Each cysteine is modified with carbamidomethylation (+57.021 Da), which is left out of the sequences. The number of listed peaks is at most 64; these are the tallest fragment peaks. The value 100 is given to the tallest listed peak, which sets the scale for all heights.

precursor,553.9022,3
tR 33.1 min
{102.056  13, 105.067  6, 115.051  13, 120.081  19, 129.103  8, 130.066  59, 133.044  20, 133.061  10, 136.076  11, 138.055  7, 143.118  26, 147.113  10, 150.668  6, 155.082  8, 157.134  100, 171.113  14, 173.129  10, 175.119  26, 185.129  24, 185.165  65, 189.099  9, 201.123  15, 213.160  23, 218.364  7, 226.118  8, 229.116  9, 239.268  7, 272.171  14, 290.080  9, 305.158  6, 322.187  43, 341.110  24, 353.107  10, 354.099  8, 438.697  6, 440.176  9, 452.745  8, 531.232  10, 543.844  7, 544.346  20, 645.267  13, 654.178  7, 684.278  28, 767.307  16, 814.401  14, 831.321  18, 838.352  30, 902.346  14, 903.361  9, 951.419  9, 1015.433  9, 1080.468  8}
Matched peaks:
175.119 y1 +R
322.187 y2 +F
684.278 y5 +SCD
831.321 y6 +M[Oxidation]
902.346 y7 +A
1015.433 y8 +L
185.129 b2 +AL
645.267 b7
305.158 y2-NH3
838.352 y7-CH4SO
157.134 a2
102.056 imm E
120.081 imm F
133.044 imm C(cam)
Best match: ALGGGCELAM[Oxidation]SCDFR (firm)
PTMs: oxidation on M10; Molecular formula: C66H106N20O24S3; Theoretical neutral mass: 1658.6851 Da; Precursor error: -0.2 ppm; Bond coverage: 7 of 14; Peptide ends: one end was not made by the enzyme; Order not shown by the fragments: A1-L2, G3-E7, S11-D13

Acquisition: The protease here was trypsin. How were the spectra acquired? On Q Exactive HF, using HCD.